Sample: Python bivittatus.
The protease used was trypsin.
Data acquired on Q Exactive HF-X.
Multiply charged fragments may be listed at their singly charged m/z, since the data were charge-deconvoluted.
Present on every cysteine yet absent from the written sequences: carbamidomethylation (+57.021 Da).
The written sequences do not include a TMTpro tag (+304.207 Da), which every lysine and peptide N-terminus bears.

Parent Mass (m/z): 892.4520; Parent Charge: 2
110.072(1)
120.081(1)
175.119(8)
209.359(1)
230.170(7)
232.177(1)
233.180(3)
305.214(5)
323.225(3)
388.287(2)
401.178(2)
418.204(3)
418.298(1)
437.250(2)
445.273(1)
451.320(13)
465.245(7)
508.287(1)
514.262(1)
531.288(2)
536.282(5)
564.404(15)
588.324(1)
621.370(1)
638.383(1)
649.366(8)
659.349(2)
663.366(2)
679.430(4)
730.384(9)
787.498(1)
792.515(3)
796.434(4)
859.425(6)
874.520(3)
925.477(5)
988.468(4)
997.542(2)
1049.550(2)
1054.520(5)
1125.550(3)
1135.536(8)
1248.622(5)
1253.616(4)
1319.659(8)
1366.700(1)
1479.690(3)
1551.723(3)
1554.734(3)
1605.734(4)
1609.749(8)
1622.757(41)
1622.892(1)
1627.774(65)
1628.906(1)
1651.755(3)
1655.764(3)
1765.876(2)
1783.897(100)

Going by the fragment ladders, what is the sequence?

The precursor ion at m/z 892.4520 carries charge 2+, so its neutral mass is 1782.889 Da.

y series, C-terminal residue first, counted from water plus a proton (19.018):
y1 175.119: +156.101 = R
y 418.204: +243.085 = a gap that fits D + Q, or E + N, or G + W (order open)
y 531.288: +113.084 = L/I
y 659.349: +128.061 = Q
y 730.384: +71.035 = A
y 859.425: +129.041 = E
y 988.468: +129.043 = E
y 1135.536: +147.068 = F
y 1248.622: +113.086 = L/I
y 1319.659: +71.037 = A
Intact peptide (MH+) less the final y ion: 464.24 = C(+57.02) with the terminal +304.21

For the b series, read from the N-terminus and start from a proton (1.007):
b1 465.245: +464.238 = C(+57.02) with the terminal +304.21
b2 536.282: +71.037 = A
b3 649.366: +113.084 = L/I
b4 796.434: +147.068 = F
b5 925.477: +129.043 = E
b6 1054.520: +129.043 = E
b7 1125.550: +71.030 = A
b8 1253.616: +128.066 = Q
b9 1366.700: +113.084 = L/I

Sequence with mass gaps: CALFEEAQL<243.085>R. Read L as L or I.

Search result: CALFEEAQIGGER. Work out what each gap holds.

243.085: GGE, 243.086 by calculation
Peptide mass: 1782.890 Da (calculated).

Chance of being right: 99%
Peaks accounted for:
1783.897 precursor
730.384 y7
1135.536 y10
649.366 b3
175.119 y1
1319.659 y12
465.245 b1
859.425 y8
925.477 b5
1054.520 b6
536.282 b2
305.214 intact tag
1248.622 y11
796.434 b4
988.468 y9
1253.616 b8
418.204 y4
1125.550 b7
401.178 y4-NH3
659.349 y6
437.250 a1
531.288 y5
508.287 a2
621.370 a3
120.081 Imm-F
1366.700 b9
514.262 y5-NH3